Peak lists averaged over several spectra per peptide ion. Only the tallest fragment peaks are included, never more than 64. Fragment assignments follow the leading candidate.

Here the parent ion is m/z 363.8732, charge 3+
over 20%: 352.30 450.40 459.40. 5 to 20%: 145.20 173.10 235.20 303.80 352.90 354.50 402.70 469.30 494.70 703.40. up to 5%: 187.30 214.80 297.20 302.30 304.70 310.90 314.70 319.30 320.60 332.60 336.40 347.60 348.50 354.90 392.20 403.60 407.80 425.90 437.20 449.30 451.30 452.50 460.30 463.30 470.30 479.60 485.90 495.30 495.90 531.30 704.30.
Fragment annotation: 469.30: y4, 303.80: y5++ +H, 703.40: y6 +P, 352.30: y6++, 402.70: y7++ +T, 459.40: y8++ +L, 494.70: y9++ +A, 173.10: b2 +TA, 450.40: y8-H2O++, 485.90: y9-H2O++, 145.20: a2, 470.30: y4 M+1, 704.30: y6 M+1
Proposed peptide: TALTPHPPQK - 99%
Monoisotopic mass: 1088.5978 Da
Explained intensity: 77%
Cleavages seen: 6 of 9
From protein: Phytase AppA (appA, P07102)
Taxon: Escherichia coli
Residues whose order the peaks leave open: P7-K10

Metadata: Sample source (organism): Escherichia coli. Ion dissociation was performed by CID. Fragments were measured at unit resolution, so match them within 0.5 m/z.